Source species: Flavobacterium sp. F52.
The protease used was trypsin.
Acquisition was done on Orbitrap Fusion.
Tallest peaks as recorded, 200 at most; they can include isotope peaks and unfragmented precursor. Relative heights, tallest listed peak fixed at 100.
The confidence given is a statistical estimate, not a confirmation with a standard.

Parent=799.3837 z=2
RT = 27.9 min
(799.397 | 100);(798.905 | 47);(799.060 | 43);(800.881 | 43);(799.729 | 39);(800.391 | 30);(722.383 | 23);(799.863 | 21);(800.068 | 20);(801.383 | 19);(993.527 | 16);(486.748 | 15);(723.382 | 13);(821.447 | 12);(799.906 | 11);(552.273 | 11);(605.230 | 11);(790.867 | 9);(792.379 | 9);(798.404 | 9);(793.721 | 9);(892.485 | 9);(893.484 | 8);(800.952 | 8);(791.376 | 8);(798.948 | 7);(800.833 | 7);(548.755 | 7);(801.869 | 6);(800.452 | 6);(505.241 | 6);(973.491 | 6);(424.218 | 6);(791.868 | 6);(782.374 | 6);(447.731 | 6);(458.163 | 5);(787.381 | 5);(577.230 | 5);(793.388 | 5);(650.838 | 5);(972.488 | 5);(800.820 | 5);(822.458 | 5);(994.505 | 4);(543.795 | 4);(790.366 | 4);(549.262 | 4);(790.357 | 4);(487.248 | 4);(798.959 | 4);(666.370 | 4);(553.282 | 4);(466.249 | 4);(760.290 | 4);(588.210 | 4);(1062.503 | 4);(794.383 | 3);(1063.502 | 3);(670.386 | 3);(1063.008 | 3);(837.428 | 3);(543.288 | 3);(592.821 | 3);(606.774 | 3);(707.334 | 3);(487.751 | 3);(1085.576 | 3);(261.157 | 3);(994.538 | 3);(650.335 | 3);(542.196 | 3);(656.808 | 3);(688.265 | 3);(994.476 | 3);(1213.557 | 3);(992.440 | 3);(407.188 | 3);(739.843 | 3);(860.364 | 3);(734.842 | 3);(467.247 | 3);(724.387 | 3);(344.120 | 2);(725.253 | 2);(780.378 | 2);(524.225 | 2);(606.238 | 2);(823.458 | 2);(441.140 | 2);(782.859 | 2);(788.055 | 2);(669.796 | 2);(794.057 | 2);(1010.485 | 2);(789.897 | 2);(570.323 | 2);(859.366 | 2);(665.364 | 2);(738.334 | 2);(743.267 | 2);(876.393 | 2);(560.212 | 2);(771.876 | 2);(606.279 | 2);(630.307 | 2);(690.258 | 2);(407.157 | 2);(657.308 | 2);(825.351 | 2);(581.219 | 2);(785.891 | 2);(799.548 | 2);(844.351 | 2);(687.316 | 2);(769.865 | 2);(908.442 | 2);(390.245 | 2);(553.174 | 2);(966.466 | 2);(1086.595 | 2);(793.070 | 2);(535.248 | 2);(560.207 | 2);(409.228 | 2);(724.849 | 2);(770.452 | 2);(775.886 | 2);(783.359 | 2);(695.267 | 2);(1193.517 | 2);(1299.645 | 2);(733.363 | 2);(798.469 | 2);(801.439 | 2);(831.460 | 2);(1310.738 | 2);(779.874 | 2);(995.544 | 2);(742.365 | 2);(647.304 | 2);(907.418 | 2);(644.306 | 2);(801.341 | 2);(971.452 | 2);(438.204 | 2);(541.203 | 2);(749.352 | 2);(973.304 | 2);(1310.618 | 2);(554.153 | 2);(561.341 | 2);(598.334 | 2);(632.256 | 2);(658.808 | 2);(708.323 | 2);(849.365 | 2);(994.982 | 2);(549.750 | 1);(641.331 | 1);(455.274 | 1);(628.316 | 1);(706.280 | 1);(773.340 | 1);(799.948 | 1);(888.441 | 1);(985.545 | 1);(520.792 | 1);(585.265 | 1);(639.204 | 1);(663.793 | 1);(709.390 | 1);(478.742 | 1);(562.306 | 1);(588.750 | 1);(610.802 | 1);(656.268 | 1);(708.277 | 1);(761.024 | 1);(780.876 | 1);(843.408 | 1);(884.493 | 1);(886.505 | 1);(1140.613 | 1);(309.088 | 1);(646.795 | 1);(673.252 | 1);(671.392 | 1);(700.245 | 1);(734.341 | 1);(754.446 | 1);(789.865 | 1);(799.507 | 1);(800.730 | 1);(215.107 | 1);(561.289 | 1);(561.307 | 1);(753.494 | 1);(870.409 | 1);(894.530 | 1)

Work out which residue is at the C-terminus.
That is lysine (K).

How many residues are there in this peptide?
Number of residues: 14.

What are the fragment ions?
261.16,y2 +NK
424.22,y3 +Y
552.27,y4 +Q
665.36,y5 +I
722.38,y6 +G
821.45,y7 +V
892.49,y8 +A
993.53,y9 +T
1140.61,y10 +F
742.37,y13++ +NDN
344.12,b3 +NND
458.16,b4 +N
605.23,b5 +F
706.28,b6 +T
876.39,b8 +AV
407.19,y3-NH3
535.25,y4-NH3
733.36,y13-H2O++
441.14,b4-NH3
588.21,b5-NH3
688.27,b6-H2O
760.29,b7-NH3
859.37,b8-NH3
790.37,precursor-H2O++
790.87,precursor-NH3++
553.28,y4 isotope
606.24,b5 isotope
723.38,y6 isotope
724.39,y6 2nd isotope
791.38,precursor-NH3++ isotope
893.48,y8 isotope
994.54,y9 isotope
995.54,y9 2nd isotope

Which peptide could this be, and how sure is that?
1. NNDNFTAVGIQYNK	firm, 99%